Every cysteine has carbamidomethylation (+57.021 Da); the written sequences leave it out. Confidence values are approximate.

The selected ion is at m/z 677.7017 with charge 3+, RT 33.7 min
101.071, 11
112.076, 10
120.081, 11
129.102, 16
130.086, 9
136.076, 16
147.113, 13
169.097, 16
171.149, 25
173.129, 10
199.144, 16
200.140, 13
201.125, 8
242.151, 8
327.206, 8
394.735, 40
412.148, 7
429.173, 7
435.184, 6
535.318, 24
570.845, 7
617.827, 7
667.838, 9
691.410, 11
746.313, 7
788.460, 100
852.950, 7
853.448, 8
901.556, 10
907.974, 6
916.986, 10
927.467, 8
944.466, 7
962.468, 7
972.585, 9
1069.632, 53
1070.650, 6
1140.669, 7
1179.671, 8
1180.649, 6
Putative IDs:
- VVQNDAYTAPALPSSIRTK (firm)
Modifications: none | Formula: C89H147N25O29 | Monoisotopic mass: 2030.0797 Da | Precursor error: +1.8 ppm | Share of listed intensity explained: 80% | Backbone bonds with an ion: 9 of 18 | Source protein: Polymerase delta-interacting protein 3 (POLDIP3, Q9BY77) | Protein positions: 230-248 | Protein's organism: Homo sapiens
Interpreted peaks: y1 147.113 | y6 691.410 | y7 788.460 | y7 2+ 394.735 | y8 901.556 | y9 972.585 | y10 1069.632 | y10 2+ 535.318 | y11 1140.669 | y11 2+ 570.845 | y16 2+ 852.950 | y17 2+ 916.986 | b2 199.144 | b3 327.206 | b9 962.468 | y1-H2O 129.102 | y1-NH3 130.086 | y17-H2O 2+ 907.974 | a2 171.149 | internal AP 169.097 | internal SI-CO 173.129 | internal SI 201.125 | internal QNDA 429.173 | imm Q 101.071 | imm Y 136.076 | y16 2+ isotope 853.448

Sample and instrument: Organism of origin: Homo sapiens. For digestion, trypsin was used. The peptide ions were fragmented by HCD.